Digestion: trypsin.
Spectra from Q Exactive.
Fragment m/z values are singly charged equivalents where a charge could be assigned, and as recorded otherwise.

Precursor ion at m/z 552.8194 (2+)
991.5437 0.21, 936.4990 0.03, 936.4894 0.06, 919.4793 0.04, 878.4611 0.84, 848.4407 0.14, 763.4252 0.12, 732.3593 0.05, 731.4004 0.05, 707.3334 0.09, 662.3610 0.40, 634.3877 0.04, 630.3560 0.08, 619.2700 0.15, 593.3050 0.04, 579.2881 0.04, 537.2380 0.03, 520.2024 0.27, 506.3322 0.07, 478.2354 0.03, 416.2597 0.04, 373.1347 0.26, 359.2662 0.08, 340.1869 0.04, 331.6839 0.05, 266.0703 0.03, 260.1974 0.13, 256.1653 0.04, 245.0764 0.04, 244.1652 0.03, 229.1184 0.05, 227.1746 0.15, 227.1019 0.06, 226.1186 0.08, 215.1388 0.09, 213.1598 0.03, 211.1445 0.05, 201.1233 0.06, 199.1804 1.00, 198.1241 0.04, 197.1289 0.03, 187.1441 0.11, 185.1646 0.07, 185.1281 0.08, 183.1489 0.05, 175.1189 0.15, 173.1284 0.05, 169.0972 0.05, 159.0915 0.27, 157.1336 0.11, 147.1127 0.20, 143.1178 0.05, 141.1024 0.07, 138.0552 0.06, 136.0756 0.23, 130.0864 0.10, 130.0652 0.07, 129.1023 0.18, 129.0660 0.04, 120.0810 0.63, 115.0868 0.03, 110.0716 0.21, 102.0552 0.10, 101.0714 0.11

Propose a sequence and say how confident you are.
1. IIDEQFVLK (very high, 99%)

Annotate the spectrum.
101.07 → imm(Q)
102.06 → imm(E)
120.08 → imm(F)
129.10 → y1-H2O+
130.09 → y1-NH3+
147.11 → y1+
185.16 → internal VL-CO
199.18 → a2+
201.12 → internal ID-CO
213.16 → internal VL
227.17 → b2+
229.12 → internal ID
245.08 → internal DE
260.20 → y2+
359.27 → y3+
373.13 → internal DEQ
506.33 → y4+
520.20 → internal DEQF
634.39 → y5+
763.43 → y6+
878.46 → y7+
991.54 → y8+

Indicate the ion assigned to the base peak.
m/z 199.1804, ion a2+, the first 2 residues (II), charge 1+, minus CO.

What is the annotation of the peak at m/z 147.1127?
m/z 147.1127 corresponds to y1+, i.e. the last residue (K), charge 1+.

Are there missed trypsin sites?
Missed cleavages: none.

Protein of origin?
Very long-chain specific acyl-CoA dehydrogenase, mitochondrial (acadvl, A0AB32TU96), residues 563 to 571.